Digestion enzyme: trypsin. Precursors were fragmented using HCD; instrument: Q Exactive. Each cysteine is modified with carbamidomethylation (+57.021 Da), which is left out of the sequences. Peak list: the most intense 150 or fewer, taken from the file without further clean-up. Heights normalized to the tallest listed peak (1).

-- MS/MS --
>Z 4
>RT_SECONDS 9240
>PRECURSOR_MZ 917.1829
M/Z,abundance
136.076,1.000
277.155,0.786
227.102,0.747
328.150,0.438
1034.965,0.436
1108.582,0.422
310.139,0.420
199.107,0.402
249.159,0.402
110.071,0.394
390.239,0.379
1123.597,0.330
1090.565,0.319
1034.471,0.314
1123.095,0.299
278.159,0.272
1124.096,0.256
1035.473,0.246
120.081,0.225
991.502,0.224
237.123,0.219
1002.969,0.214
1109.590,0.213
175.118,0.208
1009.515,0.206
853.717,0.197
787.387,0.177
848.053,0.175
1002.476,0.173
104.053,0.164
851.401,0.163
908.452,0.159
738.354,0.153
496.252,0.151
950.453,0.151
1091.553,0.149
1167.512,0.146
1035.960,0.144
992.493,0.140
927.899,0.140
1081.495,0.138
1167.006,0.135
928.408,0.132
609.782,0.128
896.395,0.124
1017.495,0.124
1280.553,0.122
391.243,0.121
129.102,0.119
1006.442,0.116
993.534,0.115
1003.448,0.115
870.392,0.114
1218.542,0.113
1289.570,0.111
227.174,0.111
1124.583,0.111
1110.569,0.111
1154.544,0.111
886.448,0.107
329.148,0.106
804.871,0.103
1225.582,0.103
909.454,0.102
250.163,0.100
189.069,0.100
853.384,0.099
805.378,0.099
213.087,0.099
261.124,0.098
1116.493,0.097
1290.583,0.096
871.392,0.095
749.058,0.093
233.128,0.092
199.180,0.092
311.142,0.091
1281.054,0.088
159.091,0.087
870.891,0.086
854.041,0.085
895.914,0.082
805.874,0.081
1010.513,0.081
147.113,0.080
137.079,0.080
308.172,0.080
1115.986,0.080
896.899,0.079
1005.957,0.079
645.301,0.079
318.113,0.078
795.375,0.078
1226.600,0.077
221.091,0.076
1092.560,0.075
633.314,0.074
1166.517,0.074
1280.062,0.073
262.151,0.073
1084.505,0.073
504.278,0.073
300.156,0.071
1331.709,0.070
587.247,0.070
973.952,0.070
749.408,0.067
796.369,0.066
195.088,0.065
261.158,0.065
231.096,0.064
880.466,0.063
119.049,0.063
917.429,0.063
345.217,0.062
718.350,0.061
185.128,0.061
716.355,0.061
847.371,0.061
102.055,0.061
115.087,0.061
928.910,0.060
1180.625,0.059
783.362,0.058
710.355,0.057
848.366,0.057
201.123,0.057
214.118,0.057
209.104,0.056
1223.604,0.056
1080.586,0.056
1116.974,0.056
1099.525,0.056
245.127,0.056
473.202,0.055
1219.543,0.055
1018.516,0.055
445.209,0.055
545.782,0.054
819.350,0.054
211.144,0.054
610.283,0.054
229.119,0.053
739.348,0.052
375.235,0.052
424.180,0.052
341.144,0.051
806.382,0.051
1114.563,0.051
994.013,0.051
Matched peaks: 175.118 -> y1; 262.151 -> y2; 375.235 -> y3; 504.278 -> y4; 633.314 -> y5; 851.401 -> y7; 950.453 -> y8; 1081.495 -> y9; 1218.542 -> y10; 609.782 -> y10^2+; 1289.570 -> y11; 645.301 -> y11^2+; 804.871 -> y14^2+; 870.392 -> y15^2+; 927.899 -> y16^2+; 1005.957 -> y18^2+; 1034.471 -> y19^2+; 1115.986 -> y20^2+; 1166.517 -> y21^2+; 853.384 -> y23^3+; 189.069 -> b2; 318.113 -> b3; 738.354 -> b7; 795.375 -> b8; 908.452 -> b9; 1009.515 -> b10; 1108.582 -> b11; 718.350 -> b14^2+; 245.127 -> y2-NH3; 716.355 -> y6-CH4SO; 787.387 -> y7-CH4SO; 1017.495 -> y9-CH4SO; 895.914 -> y16-CH4SO^2+; 973.952 -> y18-CH4SO^2+; 991.502 -> b10-H2O; 496.252 -> b10-H2O^2+; 1090.565 -> b11-H2O; 545.782 -> b11-H2O^2+; 880.466 -> a9; 1080.586 -> a11; 214.118 -> GGV internal; 300.156 -> GEL internal; 308.172 -> GLH internal; 310.139 -> PET-H2O internal; 328.150 -> PET internal; 102.055 -> immonium E; 104.053 -> immonium M; 110.071 -> immonium H; 136.076 -> immonium Y; 137.079 -> immonium Y 13C; 311.142 -> PET-H2O internal 13C; 610.283 -> y10^2+ 13C; 805.378 -> y14^2+ 13C; 805.874 -> y14^2+ 13C2; 806.382 -> y14^2+ 13C3; 853.717 -> y23^3+ 13C; 870.891 -> y15^2+ 13C; 871.392 -> y15^2+ 13C2; 909.454 -> b9 13C; 928.408 -> y16^2+ 13C; 928.910 -> y16^2+ 13C2; 1010.513 -> b10 13C; 1034.965 -> y19^2+ 13C; 1035.473 -> y19^2+ 13C2; 1109.590 -> b11 13C; 1116.493 -> y20^2+ 13C; 1219.543 -> y10 13C; 1290.583 -> y11 13C
What it could be:
#1 MGELGLHGITVPETYGGVDMGYVAHMVAM(+15.99)EEISR	99%
PTMs: oxidation on M29; Precursor error: -0.2 ppm; Matched intensity: 49%; Backbone bonds with an ion: 24 of 33